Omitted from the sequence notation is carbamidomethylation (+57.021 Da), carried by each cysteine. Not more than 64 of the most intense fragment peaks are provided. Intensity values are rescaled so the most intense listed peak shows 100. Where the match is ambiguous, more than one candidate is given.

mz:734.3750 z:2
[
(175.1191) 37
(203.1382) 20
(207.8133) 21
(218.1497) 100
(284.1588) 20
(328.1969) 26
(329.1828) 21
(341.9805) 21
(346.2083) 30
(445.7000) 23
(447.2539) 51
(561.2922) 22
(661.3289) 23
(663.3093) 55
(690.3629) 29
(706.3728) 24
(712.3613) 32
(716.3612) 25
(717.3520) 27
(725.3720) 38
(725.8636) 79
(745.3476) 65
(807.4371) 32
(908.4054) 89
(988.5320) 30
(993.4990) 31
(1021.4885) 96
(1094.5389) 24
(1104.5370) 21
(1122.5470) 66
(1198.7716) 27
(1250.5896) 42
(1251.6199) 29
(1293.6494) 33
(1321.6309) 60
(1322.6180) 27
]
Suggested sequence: REETQTYLTQAK
Match probability: 99%
Modifications: none | Theoretical neutral mass: 1466.7365 Da | Taxon: Aquifex aeolicus | Observed mass: 1466.735 Da | Termini: one end was not made by the enzyme
Fragment matches: 218.1497 (y2), 346.2083 (y3), 447.2539 (y4), 745.3476 (b6), 908.4054 (b7), 1021.4885 (b8), 1122.5470 (b9), 1250.5896 (b10), 1321.6309 (b11), 661.3289 (b11 2+), 328.1969 (y3-H2O), 329.1828 (y3-NH3), 706.3728 (y6-NH3), 807.4371 (y7-NH3), 1293.6494 (y11-H2O), 445.7000 (b7-H2O 2+), 1104.5370 (b9-H2O), 717.3520 (a6), 993.4990 (a8), 1094.5389 (a9), 725.3720 (parent-H2O 2+), 725.8636 (parent-NH3 2+)

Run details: The sample derives from Aquifex aeolicus. Experimental condition: strain: VF5; material: cells; medium: SME mineral medium with thiosulfate under H2/CO2; time: late exponential phase; extract: total protein extract (5% SDS), S-Trap digestion. The proteins underwent trypsin digestion. Run on Q Exactive, fragmented with HCD.